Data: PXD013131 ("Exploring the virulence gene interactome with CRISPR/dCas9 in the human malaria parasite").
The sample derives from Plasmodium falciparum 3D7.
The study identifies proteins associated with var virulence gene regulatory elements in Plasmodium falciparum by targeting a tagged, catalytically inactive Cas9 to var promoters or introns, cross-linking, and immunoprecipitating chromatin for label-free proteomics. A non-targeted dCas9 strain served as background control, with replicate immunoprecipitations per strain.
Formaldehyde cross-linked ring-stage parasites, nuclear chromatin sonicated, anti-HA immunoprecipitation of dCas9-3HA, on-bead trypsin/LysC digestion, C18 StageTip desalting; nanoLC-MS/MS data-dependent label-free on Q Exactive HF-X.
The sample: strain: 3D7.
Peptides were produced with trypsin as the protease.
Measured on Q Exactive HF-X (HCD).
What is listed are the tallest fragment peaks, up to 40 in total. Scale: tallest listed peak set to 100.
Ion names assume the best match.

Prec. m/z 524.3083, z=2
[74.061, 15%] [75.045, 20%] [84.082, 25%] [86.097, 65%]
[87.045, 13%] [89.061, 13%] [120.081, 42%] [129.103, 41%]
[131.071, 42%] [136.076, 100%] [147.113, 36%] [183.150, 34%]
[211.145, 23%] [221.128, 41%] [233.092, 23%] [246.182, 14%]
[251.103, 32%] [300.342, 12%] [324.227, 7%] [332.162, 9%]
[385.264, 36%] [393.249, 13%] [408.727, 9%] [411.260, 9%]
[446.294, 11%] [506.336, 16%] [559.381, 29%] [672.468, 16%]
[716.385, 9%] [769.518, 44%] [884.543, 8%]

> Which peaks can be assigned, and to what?
147.11 [y1+ +K], 246.18 [y2+ +V], 446.29 [y4+ +SI], 559.38 [y5+ +L], 672.47 [y6+ +L], 769.52 [y7+ +P], 385.26 [y7++], 884.54 [y8+ +D], 129.10 [y1-H2O+], 251.10 [a2+], 183.15 [PL-CO internal], 211.15 [PL internal], 324.23 [PLL internal], 411.26 [PLLS internal], 84.08 [imm K-NH3], 86.10 [imm L/I], 136.08 [imm Y]

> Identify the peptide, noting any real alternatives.
* YDPLLSIVK - 99%